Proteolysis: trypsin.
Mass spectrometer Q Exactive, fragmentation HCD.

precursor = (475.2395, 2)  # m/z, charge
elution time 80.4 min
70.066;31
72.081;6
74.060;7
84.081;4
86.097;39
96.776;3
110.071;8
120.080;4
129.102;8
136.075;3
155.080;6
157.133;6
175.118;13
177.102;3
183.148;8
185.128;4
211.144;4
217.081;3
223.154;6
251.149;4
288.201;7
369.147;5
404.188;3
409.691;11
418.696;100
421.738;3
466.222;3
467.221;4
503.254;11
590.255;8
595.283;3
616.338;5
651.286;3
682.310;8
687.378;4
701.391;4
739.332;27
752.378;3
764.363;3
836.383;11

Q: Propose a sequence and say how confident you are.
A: LPGSQYER - high

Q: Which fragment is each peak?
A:
immonium P	70.066
immonium L/I	86.097
immonium Y	136.075
int(PG)	155.080
y1	175.118
a2	183.148
b2	211.144
y7-H2O²⁺	409.691
y7²⁺	418.696
b5-NH3	466.222
y3	467.221
y4	595.283
y5	682.310
y6	739.332
y7	836.383

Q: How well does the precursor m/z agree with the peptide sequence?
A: The calculated m/z comes out at 475.2405, for an error of -2.2 ppm.

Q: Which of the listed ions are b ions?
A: b2.

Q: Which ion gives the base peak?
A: You are looking at y7²⁺ at m/z 418.696, which corresponds to the last 7 residues (PGSQYER), charge 2+.